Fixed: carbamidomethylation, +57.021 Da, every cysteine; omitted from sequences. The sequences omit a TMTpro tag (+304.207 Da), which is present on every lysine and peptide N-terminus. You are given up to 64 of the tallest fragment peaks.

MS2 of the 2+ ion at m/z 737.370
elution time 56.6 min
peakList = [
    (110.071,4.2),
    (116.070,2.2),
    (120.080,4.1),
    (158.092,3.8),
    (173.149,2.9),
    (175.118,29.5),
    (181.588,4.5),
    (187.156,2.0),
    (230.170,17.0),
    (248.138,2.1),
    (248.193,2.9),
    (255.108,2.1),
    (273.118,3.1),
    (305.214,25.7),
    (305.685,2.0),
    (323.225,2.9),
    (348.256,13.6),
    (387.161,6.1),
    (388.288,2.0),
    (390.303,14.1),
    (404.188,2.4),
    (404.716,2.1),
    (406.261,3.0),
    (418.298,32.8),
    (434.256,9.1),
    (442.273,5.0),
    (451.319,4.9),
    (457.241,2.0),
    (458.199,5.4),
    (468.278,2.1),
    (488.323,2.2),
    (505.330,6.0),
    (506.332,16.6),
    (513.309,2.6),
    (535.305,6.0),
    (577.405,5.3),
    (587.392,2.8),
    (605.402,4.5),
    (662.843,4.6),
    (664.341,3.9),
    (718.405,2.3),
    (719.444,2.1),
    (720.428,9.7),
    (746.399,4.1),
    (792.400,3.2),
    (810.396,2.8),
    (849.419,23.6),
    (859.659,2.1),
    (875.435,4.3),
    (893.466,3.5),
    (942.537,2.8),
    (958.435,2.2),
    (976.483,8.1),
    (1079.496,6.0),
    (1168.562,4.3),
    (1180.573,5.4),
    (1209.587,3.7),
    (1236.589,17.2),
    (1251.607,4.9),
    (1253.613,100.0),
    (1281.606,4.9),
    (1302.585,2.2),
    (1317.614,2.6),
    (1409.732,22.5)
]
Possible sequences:
1. ETM[Oxidation]QFLNDR	0.99
Elemental formula: C56[13C]7H101N15[15N]2O21S
Calculated mass: 1472.7254 Da
Explained intensity: 25%
Cleavages seen: 6 of 8
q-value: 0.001
Observed mass: 1472.725 Da
Stretches of unproven order: F5-L6, N7-D8
Peak identities: 120.08 imm(F), 158.09 y1-NH3, 175.12 y1, 273.12 y2-NH3, 305.21 whole tag, 387.16 y3-NH3, 404.19 y3, 406.26 a1, 434.26 b1, 535.31 b2, 664.34 y5, 746.40 b4-CH4SO, 792.40 y6, 810.40 b4, 875.44 y7-CH4SO, 893.47 b5-CH4SO, 976.48 y8-CH4SO, 1281.61 b8-H2O

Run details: Sample origin: Mus musculus. Experimental condition: material: chondrocytes; extract: total protein (unenriched); fraction: 05. Enzyme used for proteolysis: trypsin. The peptides were measured on Orbitrap Fusion Lumos.